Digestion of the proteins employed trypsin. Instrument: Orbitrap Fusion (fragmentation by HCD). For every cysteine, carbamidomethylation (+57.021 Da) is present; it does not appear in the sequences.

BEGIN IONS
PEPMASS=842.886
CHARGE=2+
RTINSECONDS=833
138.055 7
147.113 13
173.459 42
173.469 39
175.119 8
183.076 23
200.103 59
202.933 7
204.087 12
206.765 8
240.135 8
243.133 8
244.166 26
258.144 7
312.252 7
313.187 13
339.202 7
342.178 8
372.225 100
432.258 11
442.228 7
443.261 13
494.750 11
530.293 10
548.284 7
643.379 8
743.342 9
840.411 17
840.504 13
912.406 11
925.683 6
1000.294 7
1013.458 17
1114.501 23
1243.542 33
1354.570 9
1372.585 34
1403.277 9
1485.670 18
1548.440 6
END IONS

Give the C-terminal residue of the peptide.
K, lysine.

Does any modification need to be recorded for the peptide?
Yes: deamidation on Q5.

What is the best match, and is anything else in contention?
AQIEQ(+0.98)TTSDYDREK [0.99]

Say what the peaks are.
147.113: y1, 183.076: b2-NH3, 200.103: b2, 243.133: internal IE, 258.144: y2-H2O, 313.187: b3, 432.258: y3, 442.228: b4, 743.342: y12^2, 912.406: y7, 1013.458: y8, 1114.501: y9, 1243.542: y10, 1354.570: y11-H2O, 1372.585: y11, 1485.670: y12

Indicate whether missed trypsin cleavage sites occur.
Missed after R12; count 1.

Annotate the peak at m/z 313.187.
m/z 313.187 is labelled b3, which refers to the first 3 residues (AQI), charge 1+.